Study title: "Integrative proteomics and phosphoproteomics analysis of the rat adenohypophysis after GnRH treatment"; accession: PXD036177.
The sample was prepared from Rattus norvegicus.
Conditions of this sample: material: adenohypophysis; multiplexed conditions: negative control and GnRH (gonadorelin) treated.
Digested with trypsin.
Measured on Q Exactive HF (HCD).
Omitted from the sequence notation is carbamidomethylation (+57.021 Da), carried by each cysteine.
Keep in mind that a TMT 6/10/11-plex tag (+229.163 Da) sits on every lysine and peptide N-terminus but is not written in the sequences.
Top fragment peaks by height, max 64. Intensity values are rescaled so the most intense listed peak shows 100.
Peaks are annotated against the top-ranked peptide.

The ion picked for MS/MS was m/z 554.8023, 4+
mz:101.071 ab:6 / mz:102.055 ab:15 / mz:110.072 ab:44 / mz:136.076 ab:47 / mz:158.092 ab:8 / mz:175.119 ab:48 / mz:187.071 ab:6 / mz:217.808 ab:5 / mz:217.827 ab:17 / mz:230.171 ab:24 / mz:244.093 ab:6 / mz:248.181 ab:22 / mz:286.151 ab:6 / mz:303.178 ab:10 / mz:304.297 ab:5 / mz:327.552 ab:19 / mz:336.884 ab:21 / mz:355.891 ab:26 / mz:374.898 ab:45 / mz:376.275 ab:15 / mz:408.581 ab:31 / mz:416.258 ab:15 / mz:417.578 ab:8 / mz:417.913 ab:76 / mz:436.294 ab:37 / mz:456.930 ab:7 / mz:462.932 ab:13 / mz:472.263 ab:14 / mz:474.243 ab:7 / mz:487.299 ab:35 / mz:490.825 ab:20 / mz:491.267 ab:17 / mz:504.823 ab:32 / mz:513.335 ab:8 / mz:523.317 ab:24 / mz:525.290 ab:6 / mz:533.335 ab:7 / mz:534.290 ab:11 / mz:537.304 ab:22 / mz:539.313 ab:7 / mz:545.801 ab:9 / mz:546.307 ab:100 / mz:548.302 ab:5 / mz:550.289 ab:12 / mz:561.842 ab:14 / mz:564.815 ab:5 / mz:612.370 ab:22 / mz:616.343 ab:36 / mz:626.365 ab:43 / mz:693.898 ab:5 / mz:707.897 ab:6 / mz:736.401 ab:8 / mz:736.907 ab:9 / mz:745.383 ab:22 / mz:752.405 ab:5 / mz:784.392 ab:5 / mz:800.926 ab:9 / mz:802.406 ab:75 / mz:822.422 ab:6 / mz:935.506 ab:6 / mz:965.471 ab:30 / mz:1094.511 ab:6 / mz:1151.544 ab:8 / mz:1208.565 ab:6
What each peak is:
y1 +R 175.119
y2 +Q 303.178
y3 +L 416.258
y4 +A 487.299
y5 +E 616.343
y6 +E 745.383
y7 +G 802.406
y8 +Y 965.471
y9 +E 1094.511
y10 +G 1151.544
y11 +G 1208.565
b5(2+) 436.294
b6(2+) +H 504.823
b6(3+) 336.884
b7(2+) +G 533.335
b7(3+) 355.891
b8(2+) +G 561.842
b8(3+) 374.898
b9(2+) +E 626.365
b9(3+) 417.913
b10(2+) +Y 707.897
b10(3+) 472.263
b11(2+) +G 736.401
b12(2+) +E 800.926
b12(3+) 534.290
y1-NH3 158.092
y2-NH3 286.151
y7-H2O 784.392
internal-GE 187.071
internal-GGE 244.093
imm(Q) 101.071
imm(E) 102.055
imm(H) 110.072
imm(Y) 136.076
cleaved tag 230.171
b11(2+) 13C 736.907
Ranking: {"GKIGGHGGEYGEEALQR": "firm"}
Precursor error: +2.2 ppm
Intensity explained: 65%
Bonds covered: 12 of 16
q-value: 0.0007
Cleavage: one end was not made by the enzyme
Order not fixed by the main ion series: G1-G5